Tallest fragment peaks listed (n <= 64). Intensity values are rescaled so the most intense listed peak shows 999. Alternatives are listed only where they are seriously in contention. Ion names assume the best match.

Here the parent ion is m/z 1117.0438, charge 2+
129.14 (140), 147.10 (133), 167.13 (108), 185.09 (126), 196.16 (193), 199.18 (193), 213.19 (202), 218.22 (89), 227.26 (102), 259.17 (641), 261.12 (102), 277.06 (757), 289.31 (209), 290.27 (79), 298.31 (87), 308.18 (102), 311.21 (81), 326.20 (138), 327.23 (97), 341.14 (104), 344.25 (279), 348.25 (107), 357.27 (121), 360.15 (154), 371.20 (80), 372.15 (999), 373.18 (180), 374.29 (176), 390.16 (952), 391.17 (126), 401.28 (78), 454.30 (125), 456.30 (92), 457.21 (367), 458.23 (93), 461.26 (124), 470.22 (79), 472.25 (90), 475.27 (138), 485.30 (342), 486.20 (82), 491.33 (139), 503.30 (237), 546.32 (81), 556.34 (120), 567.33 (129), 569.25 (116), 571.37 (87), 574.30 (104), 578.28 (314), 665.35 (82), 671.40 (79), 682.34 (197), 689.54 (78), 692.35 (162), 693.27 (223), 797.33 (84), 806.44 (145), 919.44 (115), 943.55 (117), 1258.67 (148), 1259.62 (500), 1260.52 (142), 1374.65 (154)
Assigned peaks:
y1-H2O 129.14
y1 147.10
y2 218.22
b2-H2O 259.17
b2 277.06
y3 289.31
y4 360.15
b3-H2O 372.15
b3-H2O isotope 373.18
b3 390.16
b3 isotope 391.17
a4 475.27
b4-H2O 485.30
b4-H2O isotope 486.20
y5 491.33
b4 503.30
a5 546.32
b5-H2O 556.34
b5 574.30
y6 578.28
b6-H2O 671.40
b6 689.54
y7 693.27
y8 806.44
y9 919.44
y12 1259.62
y12 isotope 1260.52
y13 1374.65
Assignment: EM[+15.9949]LIADGIDPNELLN[+0.9840]SMAAAK 0.95
Modifications: oxidation on M2 and deamidation on N15
Monoisotopic mass: 2232.0654 Da
Error: +3.4 ppm
Cleavages seen: 16 of 20
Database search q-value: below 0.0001
Residues whose order the peaks leave open: E1-M2, G7-I8, P10-E12

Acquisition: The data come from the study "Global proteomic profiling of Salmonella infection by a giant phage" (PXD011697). Species of origin: Salmonella phage SPN3US. Conditions of this sample: material: cells; medium: M9CA medium with glucose. Protease: trypsin. What were the spectra measured on? Orbitrap Fusion Lumos. Expect fragment mass errors of up to 0.5 m/z.